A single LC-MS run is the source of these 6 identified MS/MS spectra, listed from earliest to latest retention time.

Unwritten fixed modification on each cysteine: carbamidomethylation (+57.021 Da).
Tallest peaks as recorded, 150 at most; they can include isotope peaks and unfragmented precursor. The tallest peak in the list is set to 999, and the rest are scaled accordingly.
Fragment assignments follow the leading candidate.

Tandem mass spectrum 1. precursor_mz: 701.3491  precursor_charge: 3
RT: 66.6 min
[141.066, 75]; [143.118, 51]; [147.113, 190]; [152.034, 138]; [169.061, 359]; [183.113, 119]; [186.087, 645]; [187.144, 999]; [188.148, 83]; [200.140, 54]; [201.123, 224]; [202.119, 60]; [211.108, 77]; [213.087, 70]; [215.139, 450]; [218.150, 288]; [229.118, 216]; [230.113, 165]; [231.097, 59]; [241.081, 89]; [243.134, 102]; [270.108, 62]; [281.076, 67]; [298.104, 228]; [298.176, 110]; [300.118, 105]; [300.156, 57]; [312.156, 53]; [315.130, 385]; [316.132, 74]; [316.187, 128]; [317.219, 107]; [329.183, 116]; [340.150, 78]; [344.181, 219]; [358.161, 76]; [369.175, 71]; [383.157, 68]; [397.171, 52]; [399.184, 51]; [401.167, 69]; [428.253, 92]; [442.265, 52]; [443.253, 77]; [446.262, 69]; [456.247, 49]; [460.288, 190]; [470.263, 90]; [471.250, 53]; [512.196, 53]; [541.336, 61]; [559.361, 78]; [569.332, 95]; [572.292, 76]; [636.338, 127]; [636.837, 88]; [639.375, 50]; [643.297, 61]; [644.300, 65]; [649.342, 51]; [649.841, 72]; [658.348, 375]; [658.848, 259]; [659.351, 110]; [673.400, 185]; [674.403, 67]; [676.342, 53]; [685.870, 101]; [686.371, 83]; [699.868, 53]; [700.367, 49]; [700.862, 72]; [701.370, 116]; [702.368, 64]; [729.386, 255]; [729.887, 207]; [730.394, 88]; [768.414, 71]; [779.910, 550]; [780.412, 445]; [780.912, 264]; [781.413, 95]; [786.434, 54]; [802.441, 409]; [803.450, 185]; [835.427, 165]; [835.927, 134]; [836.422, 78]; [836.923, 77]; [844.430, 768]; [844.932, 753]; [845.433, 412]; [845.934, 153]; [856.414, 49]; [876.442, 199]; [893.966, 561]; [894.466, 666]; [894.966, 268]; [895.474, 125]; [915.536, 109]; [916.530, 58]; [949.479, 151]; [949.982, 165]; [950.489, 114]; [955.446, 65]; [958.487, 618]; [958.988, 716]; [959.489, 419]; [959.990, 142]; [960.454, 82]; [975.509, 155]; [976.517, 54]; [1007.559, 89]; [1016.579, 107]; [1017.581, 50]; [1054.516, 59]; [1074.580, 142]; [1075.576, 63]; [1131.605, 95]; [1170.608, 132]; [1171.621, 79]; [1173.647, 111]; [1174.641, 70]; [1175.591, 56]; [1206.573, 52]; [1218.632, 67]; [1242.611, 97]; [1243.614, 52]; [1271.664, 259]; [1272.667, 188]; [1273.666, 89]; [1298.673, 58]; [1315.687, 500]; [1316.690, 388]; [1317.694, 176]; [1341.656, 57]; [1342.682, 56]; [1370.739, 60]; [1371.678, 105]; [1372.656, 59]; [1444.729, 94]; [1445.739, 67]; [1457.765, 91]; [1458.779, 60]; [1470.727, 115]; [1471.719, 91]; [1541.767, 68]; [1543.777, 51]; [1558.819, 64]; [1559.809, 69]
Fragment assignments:
844.430,y14^2
844.932,y14^2+i
958.988,y16^2+i
894.466,y15^2+i
186.087,b2
958.487,y16^2
893.966,y15^2
779.910,y13^2
215.139,internal LE-28
780.412,y13^2+i
959.489,y16^2+2i
845.433,y14^2+2i
315.130,b3
169.061,b2-17
218.150,y2
894.966,y15^2+2i
780.912,y13^2+2i
1271.664,y10
729.386,y12^2
298.104,b3-17
201.123,y2-17
229.118,internal EV
729.887,y12^2+i
147.113,y1
1272.667,y10+i
949.982,y16-18^2+i
835.427,y14-18^2
845.934,y14^2+3i
949.479,y16-18^2
959.990,y16^2+3i
835.927,y14-18^2+i
1170.608,y9
636.338,y10^2
895.474,y15^2+3i
950.489,y16-18^2+2i
317.219,y3
243.134,internal LE
685.870,y11^2
781.413,y13^2+3i
428.253,y4-18
1457.765,y12
1007.559,y8
1273.666,y10+2i
730.394,y12^2+2i
636.837,y10^2+i
686.371,y11^2+i
1171.621,y9+i
836.422,y14-18^2+2i
340.150,internal EVE-18
836.923,y14-18^2+3i
211.108,internal EV-18
358.161,internal EVE
316.132,b3+i
213.087,internal ET-18
446.262,y4
1559.809,y13+i
1558.819,y13
1458.779,y12+i
1370.739,y11
231.097,internal ET
300.156,internal EVA
200.140,y2-18
397.171,b4-17
Candidate peptides:
1. GQEVETSVTYYRLEEVAK as its M+1 isotope	probable
PTMs: none

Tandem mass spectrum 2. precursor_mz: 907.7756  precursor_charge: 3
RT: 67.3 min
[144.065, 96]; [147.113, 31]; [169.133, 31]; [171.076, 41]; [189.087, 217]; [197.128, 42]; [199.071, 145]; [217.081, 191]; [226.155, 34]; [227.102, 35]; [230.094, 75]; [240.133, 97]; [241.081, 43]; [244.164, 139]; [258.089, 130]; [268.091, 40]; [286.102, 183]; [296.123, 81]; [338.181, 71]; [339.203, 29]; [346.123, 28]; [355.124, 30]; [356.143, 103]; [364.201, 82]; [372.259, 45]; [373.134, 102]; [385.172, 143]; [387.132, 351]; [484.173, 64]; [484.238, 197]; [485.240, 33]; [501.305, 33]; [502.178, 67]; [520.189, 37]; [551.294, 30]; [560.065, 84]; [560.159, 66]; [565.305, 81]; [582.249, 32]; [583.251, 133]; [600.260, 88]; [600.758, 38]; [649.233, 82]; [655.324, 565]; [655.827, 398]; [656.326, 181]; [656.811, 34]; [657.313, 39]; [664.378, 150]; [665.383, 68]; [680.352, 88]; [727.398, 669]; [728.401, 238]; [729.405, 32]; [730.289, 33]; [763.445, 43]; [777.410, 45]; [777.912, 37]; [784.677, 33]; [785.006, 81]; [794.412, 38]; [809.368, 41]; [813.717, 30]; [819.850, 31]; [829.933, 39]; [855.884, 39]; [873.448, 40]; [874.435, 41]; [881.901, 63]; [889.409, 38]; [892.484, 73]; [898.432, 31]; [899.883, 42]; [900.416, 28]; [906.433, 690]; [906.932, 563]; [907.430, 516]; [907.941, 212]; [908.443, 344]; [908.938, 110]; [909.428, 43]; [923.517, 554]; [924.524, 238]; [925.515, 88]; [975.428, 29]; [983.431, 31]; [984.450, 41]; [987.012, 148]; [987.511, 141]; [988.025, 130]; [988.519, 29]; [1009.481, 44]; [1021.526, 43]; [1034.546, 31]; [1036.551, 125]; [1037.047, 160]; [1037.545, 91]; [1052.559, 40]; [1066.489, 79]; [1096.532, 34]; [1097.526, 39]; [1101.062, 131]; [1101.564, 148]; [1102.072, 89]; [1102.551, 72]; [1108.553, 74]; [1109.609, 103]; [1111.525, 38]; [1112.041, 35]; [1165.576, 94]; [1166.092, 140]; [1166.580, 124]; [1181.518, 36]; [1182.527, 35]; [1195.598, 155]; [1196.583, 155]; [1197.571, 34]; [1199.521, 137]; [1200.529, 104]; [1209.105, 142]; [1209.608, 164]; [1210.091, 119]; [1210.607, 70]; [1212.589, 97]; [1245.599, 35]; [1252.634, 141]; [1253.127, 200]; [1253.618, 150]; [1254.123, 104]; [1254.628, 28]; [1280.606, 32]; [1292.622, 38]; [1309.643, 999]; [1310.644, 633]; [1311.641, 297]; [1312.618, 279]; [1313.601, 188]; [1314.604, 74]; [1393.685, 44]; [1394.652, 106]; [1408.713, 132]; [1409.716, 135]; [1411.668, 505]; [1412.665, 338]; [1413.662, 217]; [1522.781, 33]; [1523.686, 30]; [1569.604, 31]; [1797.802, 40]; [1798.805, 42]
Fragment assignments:
1309.643,y11
727.398,y6
1310.644,y11+i
655.324,y11^2
923.517,y8
1411.668,b13
655.827,y11^2+i
387.132,internal PCE
1412.665,b13+i
1311.641,y11+2i
1312.618,b12
728.401,y6+i
924.524,y8+i
1413.662,b13+2i
189.087,a2
1253.127,y22^2+i
484.238,internal PEEK
217.081,b2
286.102,b3-18
656.326,y11^2+2i
1209.608,y21^2+i
1037.047,y18^2+i
1253.618,y22^2+2i
1101.564,y19^2+i
987.012,y17^2
199.071,b2-18
1209.105,y21^2
987.511,y17^2+i
1252.634,y22^2
244.164,y2
1199.521,b11
1409.716,y12+i
583.251,internal PCEPV
1408.713,y12
1101.062,y19^2
258.089,internal PC
1036.551,y18^2
1394.652,b13-17
1254.123,y22^2+3i
1200.529,b11+i
356.143,internal PEE
373.134,b4-18
1212.589,y10
1165.576,y20^2
1037.545,y18^2+2i
1102.072,y19^2+2i
600.260,b11^2
364.201,y6^2
649.233,b6
230.094,internal PC-28
338.181,internal LSH
502.178,b5-18
372.259,y3
197.128,internal VP
1798.805,b16+i
1052.559,y9
1797.802,b16
873.448,y15^2
829.933,y14^2
657.313,b12^2+i
600.758,b11^2+i
1292.622,y11-17
520.189,b5
1181.518,b11-18
227.102,internal EP
1182.527,b11-18+i
226.155,y2-18
656.811,b12^2
485.240,internal PEEK+i
730.289,b7-18
501.305,y4
729.405,y6+2i
1034.546,y9-18
147.113,y1
169.133,internal VP-28
975.428,b9
346.123,internal SEE
Candidate peptides:
1. DTSSEEVNLSHIVPCEPVPEEKPK as its M+1 isotope	probable
PTMs: only the fixed ones

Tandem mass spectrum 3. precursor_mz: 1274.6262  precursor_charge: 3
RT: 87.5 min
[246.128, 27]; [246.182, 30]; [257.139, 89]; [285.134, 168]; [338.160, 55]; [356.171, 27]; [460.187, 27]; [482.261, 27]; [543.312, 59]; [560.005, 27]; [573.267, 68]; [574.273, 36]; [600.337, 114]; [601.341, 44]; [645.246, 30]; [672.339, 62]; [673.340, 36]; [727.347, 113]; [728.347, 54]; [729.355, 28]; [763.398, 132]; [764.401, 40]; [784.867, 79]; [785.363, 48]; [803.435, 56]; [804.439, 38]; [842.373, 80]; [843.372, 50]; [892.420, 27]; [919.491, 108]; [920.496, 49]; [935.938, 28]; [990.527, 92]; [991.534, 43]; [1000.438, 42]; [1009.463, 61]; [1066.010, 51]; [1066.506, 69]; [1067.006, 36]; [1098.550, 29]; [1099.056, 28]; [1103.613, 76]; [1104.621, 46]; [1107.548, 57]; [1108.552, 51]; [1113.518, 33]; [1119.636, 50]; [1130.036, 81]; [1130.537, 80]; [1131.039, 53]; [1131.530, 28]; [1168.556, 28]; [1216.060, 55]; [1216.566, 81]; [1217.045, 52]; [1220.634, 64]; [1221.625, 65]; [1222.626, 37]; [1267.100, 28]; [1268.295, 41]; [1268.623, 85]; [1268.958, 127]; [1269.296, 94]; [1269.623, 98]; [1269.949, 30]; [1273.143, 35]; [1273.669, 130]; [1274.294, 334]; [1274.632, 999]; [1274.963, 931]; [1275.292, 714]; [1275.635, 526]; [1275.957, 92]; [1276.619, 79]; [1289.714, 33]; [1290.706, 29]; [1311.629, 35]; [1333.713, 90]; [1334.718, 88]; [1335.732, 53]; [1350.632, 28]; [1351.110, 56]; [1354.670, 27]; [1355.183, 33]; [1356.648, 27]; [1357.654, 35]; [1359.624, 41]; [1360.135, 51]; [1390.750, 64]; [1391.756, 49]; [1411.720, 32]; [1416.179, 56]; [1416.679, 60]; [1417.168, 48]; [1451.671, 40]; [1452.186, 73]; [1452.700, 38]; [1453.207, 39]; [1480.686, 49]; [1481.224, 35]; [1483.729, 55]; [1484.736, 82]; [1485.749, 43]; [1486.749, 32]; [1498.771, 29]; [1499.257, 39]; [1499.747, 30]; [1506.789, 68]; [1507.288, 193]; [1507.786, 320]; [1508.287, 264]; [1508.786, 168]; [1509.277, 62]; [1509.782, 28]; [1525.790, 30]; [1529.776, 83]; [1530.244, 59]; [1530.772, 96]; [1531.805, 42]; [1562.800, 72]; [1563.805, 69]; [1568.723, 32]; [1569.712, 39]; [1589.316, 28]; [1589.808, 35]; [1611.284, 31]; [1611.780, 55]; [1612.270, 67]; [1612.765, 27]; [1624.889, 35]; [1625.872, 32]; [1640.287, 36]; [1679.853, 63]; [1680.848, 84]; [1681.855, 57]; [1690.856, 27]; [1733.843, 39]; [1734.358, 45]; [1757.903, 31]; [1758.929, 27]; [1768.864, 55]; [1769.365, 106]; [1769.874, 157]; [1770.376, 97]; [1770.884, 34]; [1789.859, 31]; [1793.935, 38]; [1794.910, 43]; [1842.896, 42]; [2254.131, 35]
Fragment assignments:
1274.632,precursor^3+i
1274.963,precursor^3+2i
1275.292,precursor^3+3i
1274.294,precursor^3
285.134,b2
1769.874,y34^2+2i
763.398,y7
1268.958,precursor-18^3+2i
600.337,y6
727.347,b12^2
919.491,y9
1769.365,y34^2+i
1770.376,y34^2+3i
1269.296,precursor-18^3+3i
990.527,y10
257.139,a2
1268.623,precursor-18^3+i
1216.566,b22^2+i
1130.036,b20^2
1130.537,b20^2+i
784.867,b13^2
1103.613,y11
1562.800,y16
1066.506,b19^2+i
1563.805,y16+i
1612.270,b30^2+2i
1390.750,y14
1009.463,b18^2
1416.679,b26^2+i
543.312,y5
1351.110,b25-17^2
1416.179,b26^2
1611.780,b30^2+i
338.160,b3-18
1768.864,y34^2
1216.060,b22^2
1131.039,b20^2+2i
1066.010,b19^2
1360.135,b25^2+i
920.496,y9+i
1391.756,y14+i
785.363,b13^2+i
1104.621,y11+i
601.341,y6+i
991.534,y10+i
1000.438,b8
1268.295,precursor-18^3
1359.624,b25^2
764.401,y7+i
1451.671,b27^2
1067.006,b19^2+2i
1357.654,b11+i
1289.714,y13
1113.518,b9
1355.183,y27^2+i
1568.723,b13
1611.284,b30^2
246.182,y2
645.246,b5
1290.706,y13+i
935.938,b17^2
1350.632,b25-18^2
1356.648,b11
1690.856,y17
356.171,b3
1612.765,b30^2+3i
1354.670,y27^2
892.420,b16^2
Candidate peptides:
1. HFACEQNLLSRPDGSASFLQGDTSVLAGVYGPAEVK as its M+1 isotope	probable
PTMs: only the fixed ones

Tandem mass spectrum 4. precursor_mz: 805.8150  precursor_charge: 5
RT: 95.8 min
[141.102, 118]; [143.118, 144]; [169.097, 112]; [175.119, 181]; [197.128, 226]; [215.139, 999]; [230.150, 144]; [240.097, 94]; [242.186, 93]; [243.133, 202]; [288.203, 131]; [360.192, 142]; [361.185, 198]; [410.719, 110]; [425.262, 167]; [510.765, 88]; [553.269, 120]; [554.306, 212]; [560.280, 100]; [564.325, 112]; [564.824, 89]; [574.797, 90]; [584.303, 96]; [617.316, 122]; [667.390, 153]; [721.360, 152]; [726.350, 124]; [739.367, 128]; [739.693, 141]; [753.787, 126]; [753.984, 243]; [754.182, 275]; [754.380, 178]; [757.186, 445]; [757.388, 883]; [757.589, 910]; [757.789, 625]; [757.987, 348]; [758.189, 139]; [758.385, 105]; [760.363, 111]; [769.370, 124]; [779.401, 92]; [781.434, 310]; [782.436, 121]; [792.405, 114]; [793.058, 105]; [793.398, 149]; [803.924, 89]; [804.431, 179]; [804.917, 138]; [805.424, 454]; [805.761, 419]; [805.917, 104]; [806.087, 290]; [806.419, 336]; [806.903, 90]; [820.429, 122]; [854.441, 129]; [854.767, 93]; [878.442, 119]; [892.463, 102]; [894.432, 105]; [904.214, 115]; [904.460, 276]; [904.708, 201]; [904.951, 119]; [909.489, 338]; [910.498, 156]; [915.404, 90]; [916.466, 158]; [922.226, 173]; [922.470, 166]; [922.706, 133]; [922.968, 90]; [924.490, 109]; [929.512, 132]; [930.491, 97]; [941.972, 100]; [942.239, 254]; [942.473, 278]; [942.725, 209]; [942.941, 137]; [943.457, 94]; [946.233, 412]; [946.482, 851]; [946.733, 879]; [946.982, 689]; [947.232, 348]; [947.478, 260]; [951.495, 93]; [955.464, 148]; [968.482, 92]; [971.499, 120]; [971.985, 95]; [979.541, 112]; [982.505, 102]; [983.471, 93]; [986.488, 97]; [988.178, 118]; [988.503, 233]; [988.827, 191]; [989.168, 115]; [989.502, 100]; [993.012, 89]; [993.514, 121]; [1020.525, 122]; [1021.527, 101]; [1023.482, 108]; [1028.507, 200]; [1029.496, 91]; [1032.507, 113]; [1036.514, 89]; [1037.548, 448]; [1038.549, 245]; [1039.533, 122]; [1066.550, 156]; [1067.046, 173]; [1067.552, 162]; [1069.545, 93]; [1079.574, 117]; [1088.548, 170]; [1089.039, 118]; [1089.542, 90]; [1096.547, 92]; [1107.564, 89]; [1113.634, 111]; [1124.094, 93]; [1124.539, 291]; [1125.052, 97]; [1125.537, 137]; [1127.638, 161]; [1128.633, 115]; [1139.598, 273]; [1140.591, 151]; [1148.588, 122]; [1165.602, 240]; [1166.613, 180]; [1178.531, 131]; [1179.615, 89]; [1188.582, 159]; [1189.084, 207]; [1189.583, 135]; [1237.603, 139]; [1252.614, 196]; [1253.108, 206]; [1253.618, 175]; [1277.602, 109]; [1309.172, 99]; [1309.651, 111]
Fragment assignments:
215.139,a2
757.589,y33^5+2i
757.388,y33^5+i
757.789,y33^5+3i
1037.548,y8
757.186,y33^5
909.489,y7
781.434,y6
1038.549,y8+i
1165.602,y9
988.503,y25^3+i
554.306,y4
243.133,b2
175.119,y1
1166.613,y9+i
804.431,y13^2+i
1067.046,y17^2+i
425.262,y3
1067.552,y17^2+2i
910.498,y7+i
1066.550,y17^2
667.390,y5
288.203,y2
726.350,b20^3
1148.588,y9-17
782.436,y6+i
993.514,y16^2+i
988.178,y25^3
1309.651,b24^2
924.490,y15^2
892.463,y7-17
584.303,internal PASQLS
574.797,y9-17^2
993.012,y16^2
803.924,y13^2
510.765,y8-17^2
Candidate peptides:
1. EIPASQLSHVSESVNNSIFHQIAEQLQQQNLEHLR as its M+1 isotope	probable
PTMs: none

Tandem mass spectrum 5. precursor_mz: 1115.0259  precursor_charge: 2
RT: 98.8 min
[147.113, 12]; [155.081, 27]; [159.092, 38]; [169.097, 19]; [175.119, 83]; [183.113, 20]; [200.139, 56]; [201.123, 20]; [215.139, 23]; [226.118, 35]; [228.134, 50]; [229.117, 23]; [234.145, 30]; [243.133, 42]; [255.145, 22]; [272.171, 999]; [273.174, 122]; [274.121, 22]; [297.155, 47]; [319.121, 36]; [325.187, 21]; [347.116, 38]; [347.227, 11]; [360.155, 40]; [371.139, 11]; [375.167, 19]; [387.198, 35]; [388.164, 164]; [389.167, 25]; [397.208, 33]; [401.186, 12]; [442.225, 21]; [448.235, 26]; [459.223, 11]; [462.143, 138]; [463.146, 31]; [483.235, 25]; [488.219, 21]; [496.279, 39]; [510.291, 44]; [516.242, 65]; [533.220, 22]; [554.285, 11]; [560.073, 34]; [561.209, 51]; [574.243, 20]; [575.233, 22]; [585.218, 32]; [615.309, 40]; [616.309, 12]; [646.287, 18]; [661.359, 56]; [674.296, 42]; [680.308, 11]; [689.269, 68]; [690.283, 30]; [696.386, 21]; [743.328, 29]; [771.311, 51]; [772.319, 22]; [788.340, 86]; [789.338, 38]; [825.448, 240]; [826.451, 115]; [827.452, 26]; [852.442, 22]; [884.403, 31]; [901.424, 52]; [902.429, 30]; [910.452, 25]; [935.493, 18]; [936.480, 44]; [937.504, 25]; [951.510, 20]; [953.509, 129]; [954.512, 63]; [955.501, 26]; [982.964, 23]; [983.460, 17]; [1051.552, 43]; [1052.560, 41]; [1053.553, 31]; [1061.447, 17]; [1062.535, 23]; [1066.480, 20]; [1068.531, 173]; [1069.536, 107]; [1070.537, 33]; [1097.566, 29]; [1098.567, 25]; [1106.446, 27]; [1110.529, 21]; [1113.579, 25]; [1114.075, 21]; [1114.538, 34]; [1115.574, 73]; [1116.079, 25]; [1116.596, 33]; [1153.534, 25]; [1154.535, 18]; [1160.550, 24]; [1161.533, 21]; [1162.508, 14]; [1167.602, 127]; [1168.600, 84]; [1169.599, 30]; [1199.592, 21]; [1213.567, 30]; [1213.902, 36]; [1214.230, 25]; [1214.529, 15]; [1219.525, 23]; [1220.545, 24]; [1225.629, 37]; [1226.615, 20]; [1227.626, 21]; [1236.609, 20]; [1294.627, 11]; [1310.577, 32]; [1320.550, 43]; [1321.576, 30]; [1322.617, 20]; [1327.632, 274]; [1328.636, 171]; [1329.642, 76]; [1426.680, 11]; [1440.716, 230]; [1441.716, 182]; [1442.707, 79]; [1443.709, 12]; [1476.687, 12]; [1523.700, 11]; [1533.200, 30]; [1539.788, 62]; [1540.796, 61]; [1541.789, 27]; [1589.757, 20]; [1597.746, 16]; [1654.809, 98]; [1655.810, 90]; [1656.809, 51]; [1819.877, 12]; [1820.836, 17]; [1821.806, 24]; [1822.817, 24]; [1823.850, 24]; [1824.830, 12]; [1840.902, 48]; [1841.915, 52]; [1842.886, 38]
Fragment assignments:
272.171,y2
1327.632,y11
825.448,y7
1440.716,y12
1441.716,y12+i
1068.531,y9
1328.636,y11+i
388.164,b3
462.143,internal CWD
953.509,y8
1167.602,y10
273.174,y2+i
826.451,y7+i
1069.536,y9+i
1654.809,y14
1655.810,y14+i
788.340,b6
1168.600,y10+i
175.119,y1
1442.707,y12+2i
1329.642,y11+2i
689.269,b5
516.242,y4
954.512,y8+i
1539.788,y13
1540.796,y13+i
200.139,a2
901.424,b7
1841.915,y15+i
771.311,b6-17
1656.809,y14+2i
561.209,internal CWDV
228.134,b2
1840.902,y15
936.480,y8-17
615.309,y5
789.338,b6+i
347.116,internal CW
159.092,imm. W
319.121,internal CW-28
387.198,y3
226.118,internal QP
1070.537,y9+2i
463.146,internal CWD+i
884.403,b7-17
1169.599,y10+2i
902.429,b7+i
1541.789,y13+2i
827.452,y7+2i
389.167,b3+i
1823.850,b15-18
229.117,internal VE
772.319,b6-17+i
274.121,internal LC
255.145,y2-17
488.219,internal DVLC
574.243,b4
201.123,internal VE-28
935.493,y8-18
1061.447,b8
1443.709,y12+3i
1824.830,b15-17
616.309,y5+i
554.285,internal PLVED
371.139,b3-17
Candidate peptides:
1. NLCWDVLCVDQPLVEDPR as its M+1 isotope	probable
PTMs: only the fixed ones

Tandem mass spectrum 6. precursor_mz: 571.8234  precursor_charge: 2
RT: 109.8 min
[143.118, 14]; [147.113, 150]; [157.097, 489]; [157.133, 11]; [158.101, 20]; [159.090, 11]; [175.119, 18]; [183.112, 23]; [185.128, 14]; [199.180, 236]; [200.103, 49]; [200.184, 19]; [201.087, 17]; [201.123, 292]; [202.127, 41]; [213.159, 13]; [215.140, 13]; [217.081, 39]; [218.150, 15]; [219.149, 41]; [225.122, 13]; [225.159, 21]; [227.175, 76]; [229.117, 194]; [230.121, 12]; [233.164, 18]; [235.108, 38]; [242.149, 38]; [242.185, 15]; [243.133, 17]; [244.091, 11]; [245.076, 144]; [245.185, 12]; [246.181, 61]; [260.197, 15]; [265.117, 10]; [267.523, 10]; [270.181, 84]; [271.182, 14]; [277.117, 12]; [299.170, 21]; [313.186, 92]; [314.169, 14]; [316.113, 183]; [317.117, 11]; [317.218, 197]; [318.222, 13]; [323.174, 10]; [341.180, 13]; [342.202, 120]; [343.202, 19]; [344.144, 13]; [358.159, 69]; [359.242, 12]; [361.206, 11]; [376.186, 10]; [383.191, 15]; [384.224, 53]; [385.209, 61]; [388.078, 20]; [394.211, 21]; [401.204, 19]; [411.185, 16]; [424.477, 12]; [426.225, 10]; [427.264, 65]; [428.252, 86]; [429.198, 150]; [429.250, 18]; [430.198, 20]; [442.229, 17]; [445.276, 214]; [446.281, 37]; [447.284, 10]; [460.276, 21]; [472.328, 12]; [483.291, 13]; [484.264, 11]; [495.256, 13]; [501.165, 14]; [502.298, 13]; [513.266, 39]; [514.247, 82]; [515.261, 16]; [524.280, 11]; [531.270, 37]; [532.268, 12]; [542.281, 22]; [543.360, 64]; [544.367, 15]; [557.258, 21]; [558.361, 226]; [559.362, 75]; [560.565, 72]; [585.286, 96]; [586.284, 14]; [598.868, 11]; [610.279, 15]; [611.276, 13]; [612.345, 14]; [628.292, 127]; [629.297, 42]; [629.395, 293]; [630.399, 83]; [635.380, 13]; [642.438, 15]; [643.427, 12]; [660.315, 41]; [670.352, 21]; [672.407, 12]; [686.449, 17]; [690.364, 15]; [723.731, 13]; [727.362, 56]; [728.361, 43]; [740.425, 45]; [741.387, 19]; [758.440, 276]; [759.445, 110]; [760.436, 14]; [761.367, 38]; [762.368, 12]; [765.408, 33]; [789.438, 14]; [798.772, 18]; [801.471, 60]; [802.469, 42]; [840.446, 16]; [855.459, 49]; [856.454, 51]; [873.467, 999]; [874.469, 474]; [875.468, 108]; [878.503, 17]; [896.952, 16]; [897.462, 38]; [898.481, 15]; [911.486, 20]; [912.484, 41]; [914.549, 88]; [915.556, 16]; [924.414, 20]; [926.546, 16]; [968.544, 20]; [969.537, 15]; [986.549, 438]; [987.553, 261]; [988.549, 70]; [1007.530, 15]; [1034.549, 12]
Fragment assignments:
873.467,y8
157.097,b1
874.469,y8+i
986.549,y9
629.395,y6
201.123,internal LD-28
758.440,y7
987.553,y9+i
558.361,y5
445.276,y4
317.218,y3
229.117,internal LD
316.113,internal DEA
147.113,y1
429.198,internal LDEA
245.076,internal DE
759.445,y7+i
875.468,y8+2i
585.286,b5
313.186,internal AIQ
428.252,y4-17
270.181,b2
630.399,y6+i
514.247,b4
559.362,y5+i
988.549,y9+2i
358.159,internal LDE
427.264,y4-18
385.209,b3
246.181,y2
384.224,internal AIQA
855.459,y8-18
200.103,internal QA
740.425,y7-18
202.127,internal LD-28+i
217.081,internal DE-28
897.462,b8
242.149,internal IQ
446.281,y4+i
299.170,internal QAV
158.101,b1+i
968.544,y9-18
430.198,internal LDEA+i
201.087,internal EA
442.229,internal EAIQ
242.185,a2
271.182,b2+i
185.128,internal AI
314.169,internal EAI
318.222,y3+i
230.121,internal LD+i
157.133,internal AI-28
317.117,internal DEA+i
447.284,y4+2i
Candidate peptides:
1. [Carbamyl]-LLDEAIQAVK	secure
PTMs: carbamylation on the N-terminus

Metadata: The sample derives from Homo sapiens. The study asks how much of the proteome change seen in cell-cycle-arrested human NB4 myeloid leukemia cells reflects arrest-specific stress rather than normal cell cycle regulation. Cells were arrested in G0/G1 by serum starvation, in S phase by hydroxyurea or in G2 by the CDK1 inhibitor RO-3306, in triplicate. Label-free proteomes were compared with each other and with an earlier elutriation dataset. Urea lysis, TCEP/iodoacetamide, Lys-C then trypsin digestion, C18 desalting, hSAX fractionation pooled into 4 fractions; nanoLC C18 50 cm, 220 min gradient, Q Exactive Top10 HCD, label-free quantification. The proteins were cleaved with trypsin. Fragmentation = HCD.